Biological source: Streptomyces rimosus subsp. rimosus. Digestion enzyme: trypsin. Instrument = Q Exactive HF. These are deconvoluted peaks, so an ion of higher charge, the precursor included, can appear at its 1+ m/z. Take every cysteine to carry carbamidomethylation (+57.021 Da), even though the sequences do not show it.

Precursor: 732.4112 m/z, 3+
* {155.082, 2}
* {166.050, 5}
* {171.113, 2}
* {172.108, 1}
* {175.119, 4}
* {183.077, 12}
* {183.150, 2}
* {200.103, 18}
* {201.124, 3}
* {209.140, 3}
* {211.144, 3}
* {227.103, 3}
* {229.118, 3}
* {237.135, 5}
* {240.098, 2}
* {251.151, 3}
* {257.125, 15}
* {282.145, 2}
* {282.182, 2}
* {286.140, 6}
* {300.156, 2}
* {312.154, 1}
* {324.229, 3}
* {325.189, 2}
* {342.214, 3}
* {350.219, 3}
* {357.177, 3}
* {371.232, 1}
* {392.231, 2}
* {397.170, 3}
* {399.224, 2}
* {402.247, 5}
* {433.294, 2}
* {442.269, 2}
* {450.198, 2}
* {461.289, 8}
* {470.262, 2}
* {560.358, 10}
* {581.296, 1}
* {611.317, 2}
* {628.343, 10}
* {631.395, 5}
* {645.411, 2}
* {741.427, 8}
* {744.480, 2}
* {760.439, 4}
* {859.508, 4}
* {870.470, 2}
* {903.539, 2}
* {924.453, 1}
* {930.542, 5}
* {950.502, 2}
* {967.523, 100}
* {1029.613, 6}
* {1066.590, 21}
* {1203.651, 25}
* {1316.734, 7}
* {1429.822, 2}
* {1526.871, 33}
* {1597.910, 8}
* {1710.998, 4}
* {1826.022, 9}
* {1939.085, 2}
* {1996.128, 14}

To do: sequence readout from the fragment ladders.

The precursor sits at m/z 732.4112 with charge 3+, so the neutral mass is 2194.212 Da.

y ions read from the C-terminal end; the starting point is water plus a proton (19.018):
y1 175.119: +156.101 = R
y? 402.247: +227.128 = possibly A + R, or L/I + N, or Q + V (order not shown)
y? 628.343: +226.096 = possibly E + P (order not shown)
y? 741.427: +113.084 = L/I
y? 870.470: +129.043 = E
y? 967.523: +97.053 = P
y? 1066.590: +99.067 = V
y? 1203.651: +137.061 = H
y? 1316.734: +113.083 = L/I
y? 1429.822: +113.088 = L/I
y? 1526.871: +97.049 = P
y? 1597.910: +71.039 = A
y? 1710.998: +113.088 = L/I
y? 1826.022: +115.024 = D
y? 1996.128: +170.106 = possibly A + V, or G + L/I (order not shown)
The whole peptide (MH+) lies 199.09 above the last y ion, matching possibly A + Q (order not shown)

Starting from a proton (1.007), the b series reads from the N-terminus:
b2 200.103: +199.096 = possibly A + Q (order not shown)
b3 257.125: +57.022 = G

From b 257.125, y 1826.022 and the neutral mass: 113.08 = L/I

So far the sequence reads [199.096]GLDLAPLLHVPEL[226.096][227.128]R, with masses in place of the unread parts. L = Leu or Ile.

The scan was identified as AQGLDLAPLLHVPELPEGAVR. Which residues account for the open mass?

- AQ: calculated 199.096, observed 199.096
- PE: calculated 226.095, observed 226.096
- GAV: calculated 227.127, observed 227.128
Calculated mass 2194.211 Da; observed 2194.212 Da.

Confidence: near certain, 99%
Identified fragments: y9+ at 967.523; y14+ at 1526.871; y11+ at 1203.651; y10+ at 1066.590; b2+ at 200.103; b3+ at 257.125; y19+ at 1996.128; b2-NH3+ at 183.077; internal PLLHV at 560.358; y6+ at 628.343; y17+ at 1826.022; y7+ at 741.427; internal PLLH at 461.289; y15+ at 1597.910; y12+ at 1316.734; internal GLD at 286.140; y4+ at 402.247; internal HV at 237.135; y1+ at 175.119; y16+ at 1710.998; internal PL at 211.144; internal EGAV at 357.177; internal HV-CO at 209.140; internal LHV at 350.219; internal LH at 251.151; internal PLL at 324.229; internal PE at 227.103; internal LD at 229.118; internal LD-CO at 201.124; b3-NH3+ at 240.098; internal PL-CO at 183.150; internal LAP at 282.182; y8+ at 870.470; y13+ at 1429.822; y9-NH3+ at 950.502; internal GL at 171.113; internal GLDL at 399.224; y6-NH3+ at 611.317; internal DLA at 300.156; a2+ at 172.108; b6-NH3+ at 581.296